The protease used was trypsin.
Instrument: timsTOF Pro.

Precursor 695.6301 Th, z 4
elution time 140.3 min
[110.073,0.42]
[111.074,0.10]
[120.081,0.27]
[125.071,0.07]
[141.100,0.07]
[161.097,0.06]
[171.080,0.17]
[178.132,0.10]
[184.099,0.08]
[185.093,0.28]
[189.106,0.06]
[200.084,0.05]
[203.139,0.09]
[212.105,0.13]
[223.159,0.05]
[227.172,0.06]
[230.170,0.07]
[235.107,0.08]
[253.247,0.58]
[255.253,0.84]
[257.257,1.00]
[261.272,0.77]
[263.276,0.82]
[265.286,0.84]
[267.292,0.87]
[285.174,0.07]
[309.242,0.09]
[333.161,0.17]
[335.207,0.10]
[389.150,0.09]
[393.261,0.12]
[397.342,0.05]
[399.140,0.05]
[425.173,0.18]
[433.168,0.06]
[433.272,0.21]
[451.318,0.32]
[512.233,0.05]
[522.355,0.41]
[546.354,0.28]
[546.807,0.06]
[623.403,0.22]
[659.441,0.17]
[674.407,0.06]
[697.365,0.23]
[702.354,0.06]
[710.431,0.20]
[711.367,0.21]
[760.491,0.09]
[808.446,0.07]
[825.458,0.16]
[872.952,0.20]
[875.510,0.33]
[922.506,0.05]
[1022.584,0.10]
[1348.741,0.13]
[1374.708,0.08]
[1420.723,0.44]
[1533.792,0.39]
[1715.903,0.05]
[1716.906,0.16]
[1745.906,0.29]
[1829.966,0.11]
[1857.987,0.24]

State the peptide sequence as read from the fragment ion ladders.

The precursor's neutral mass is 2778.491 Da, given m/z 695.6301 and charge 4+.

From the C-terminus, the y series, with water plus one proton (19.018) as its origin:
y1 451.318: +432.300 = K(+304.21)
y2 522.355: +71.037 = A
y3 623.403: +101.048 = T
y4 710.431: +87.028 = S
y5 825.458: +115.027 = D
y6 922.506: +97.048 = P
Difference between MH+ and the last y ion: 1856.99 = a gap that this step does not resolve

b ions, from the N-terminus, starting at a proton (1.007):
b1 433.272: +432.265 = Q with the terminal +304.21
b2 546.354: +113.082 = L/I
b3 659.441: +113.087 = L/I
b4 760.491: +101.050 = T
b5 875.510: +115.019 = D
b6 1022.584: +147.074 = F
b? 1420.723: +398.139 = a gap that this step does not resolve
b? 1533.792: +113.069 = L/I
b? 1857.987: +324.195 = a gap that this step does not resolve

Result: [TMTpro]-QLLTDF<398.139>L<324.195>PDSTAK[TMTpro], incomplete where a mass is shown. Read L as L or I.

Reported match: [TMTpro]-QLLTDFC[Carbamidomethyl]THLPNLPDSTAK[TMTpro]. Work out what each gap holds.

398.139 Da is C[Carbamidomethyl]TH, whose residues add up to 398.137.
324.195 Da is PNL, whose residues add up to 324.180.
Its calculated mass is 2778.487 Da, and the precursor gives 2778.491.

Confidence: almost certain, 99%
Ions assigned: 110.073 is imm. H | 120.081 is imm. F | 399.140 is int(C[Carbamidomethyl]TH) | 433.272 is b1 | 451.318 is y1 | 522.355 is y2 | 546.354 is b2 | 623.403 is y3 | 659.441 is b3 | 702.354 is b9-NH3++ | 710.431 is y4 | 760.491 is b4 | 808.446 is y5-NH3 | 825.458 is y5 | 872.952 is b12++ | 875.510 is b5 | 922.506 is y6 | 1022.584 is b6 | 1420.723 is b9 | 1533.792 is b10 | 1857.987 is b13